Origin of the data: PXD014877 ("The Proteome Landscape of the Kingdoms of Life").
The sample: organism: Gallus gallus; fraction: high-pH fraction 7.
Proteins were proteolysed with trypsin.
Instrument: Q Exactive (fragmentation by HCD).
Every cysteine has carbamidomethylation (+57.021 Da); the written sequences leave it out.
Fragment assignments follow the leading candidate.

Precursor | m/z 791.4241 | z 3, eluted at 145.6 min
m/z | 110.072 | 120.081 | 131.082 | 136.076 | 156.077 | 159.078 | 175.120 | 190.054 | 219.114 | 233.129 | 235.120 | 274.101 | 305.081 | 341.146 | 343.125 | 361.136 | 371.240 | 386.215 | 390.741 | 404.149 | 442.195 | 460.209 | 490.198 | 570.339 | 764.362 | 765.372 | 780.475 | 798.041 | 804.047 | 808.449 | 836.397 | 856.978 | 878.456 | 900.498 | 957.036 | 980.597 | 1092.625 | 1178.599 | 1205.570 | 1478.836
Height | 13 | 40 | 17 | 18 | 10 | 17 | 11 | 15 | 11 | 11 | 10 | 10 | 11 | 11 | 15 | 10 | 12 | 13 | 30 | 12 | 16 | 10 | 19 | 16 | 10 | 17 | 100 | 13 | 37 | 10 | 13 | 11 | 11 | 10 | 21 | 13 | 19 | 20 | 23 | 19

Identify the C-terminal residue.
Arginine, i.e. R.

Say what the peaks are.
175.120 y1 +R, 371.240 y3 +PV, 570.339 y5 +AQ, 780.475 y7 +PL, 390.741 y7++, 980.597 y9 +SL, 1478.836 y14, 808.449 y15++ +H, 856.978 y16++ +P, 900.498 y17++ +S, 957.036 y18++ +L, 159.078 b2 +SA, 274.101 b3 +D, 361.136 b4 +S, 460.209 b5 +V, 343.125 b4-H2O, 442.195 b5-H2O, 131.082 a2, 235.120 internal PH, 110.072 imm. H

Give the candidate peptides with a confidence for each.
SADSVLSPHPSSNLSLPLAQPVR
Est. probability: 0.99

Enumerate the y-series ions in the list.
y1, y3, y5, y7, y9, y14, y15, y16, y17 and y18.